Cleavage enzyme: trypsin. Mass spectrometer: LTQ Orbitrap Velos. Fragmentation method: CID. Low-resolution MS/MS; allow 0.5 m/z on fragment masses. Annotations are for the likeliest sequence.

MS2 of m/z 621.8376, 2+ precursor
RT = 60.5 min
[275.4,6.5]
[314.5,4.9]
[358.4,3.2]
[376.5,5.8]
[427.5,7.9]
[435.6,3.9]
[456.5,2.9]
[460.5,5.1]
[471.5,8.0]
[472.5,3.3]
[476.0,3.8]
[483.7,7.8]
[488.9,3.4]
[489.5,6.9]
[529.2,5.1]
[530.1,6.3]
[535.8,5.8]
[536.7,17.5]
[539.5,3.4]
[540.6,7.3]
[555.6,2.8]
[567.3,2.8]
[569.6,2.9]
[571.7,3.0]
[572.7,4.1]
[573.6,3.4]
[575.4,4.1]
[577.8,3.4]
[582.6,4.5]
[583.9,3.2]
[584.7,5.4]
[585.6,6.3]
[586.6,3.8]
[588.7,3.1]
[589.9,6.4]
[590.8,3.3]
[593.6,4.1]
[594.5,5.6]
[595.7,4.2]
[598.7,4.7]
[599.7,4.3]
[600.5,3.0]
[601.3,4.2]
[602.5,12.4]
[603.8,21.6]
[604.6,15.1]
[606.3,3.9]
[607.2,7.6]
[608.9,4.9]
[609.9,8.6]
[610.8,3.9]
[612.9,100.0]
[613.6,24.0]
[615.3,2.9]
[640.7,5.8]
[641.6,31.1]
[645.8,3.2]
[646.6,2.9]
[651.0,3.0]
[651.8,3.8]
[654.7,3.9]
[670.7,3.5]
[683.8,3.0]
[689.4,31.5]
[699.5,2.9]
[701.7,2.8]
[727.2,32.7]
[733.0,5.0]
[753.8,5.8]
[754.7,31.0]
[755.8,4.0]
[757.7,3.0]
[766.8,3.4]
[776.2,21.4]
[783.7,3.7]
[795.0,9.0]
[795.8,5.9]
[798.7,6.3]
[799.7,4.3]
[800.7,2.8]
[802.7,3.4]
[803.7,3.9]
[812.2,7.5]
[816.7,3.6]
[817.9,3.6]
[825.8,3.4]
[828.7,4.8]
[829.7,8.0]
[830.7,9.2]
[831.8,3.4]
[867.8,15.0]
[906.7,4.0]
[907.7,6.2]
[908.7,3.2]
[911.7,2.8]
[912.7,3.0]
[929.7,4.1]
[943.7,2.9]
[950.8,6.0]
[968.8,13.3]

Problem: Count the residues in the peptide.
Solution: 10 amino acid residues.

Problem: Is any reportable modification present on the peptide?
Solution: Affirmative: carbamidomethylation on C1 and a heavy SILAC label on R10.

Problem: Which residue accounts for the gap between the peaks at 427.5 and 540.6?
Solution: gap=113.1; residue=leucine or isoleucine (L/I); residue mass=113.1

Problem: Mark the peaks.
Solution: 314.5 -> y2 +ER[+10.0083]; 427.5 -> y3 +I; 540.6 -> y4 +L; 641.6 -> y5 +T; 754.7 -> y6 +I; 867.8 -> y7 +L; 968.8 -> y8 +T; 275.4 -> b2 +C[+57.0215]N; 602.5 -> b5 +TLI; 929.7 -> b8 +TLI; 950.8 -> y8-18; 358.4 -> b3-18; 471.5 -> b4-18; 911.7 -> b8-18; 912.7 -> b8-17; 612.9 -> precursor-18^2; 755.8 -> y6 iso1

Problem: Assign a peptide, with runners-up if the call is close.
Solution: C[+57.0215]NTLITLIER[+10.0083] (0.95)

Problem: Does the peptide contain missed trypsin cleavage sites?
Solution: None were missed.

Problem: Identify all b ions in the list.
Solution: b2, b5 and b8.

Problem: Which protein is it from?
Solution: SWI/SNF-related matrix-associated actin-dependent regulator of chromatin subfamily A member 5 (SMARCA5, O60264), residues 1001 to 1010.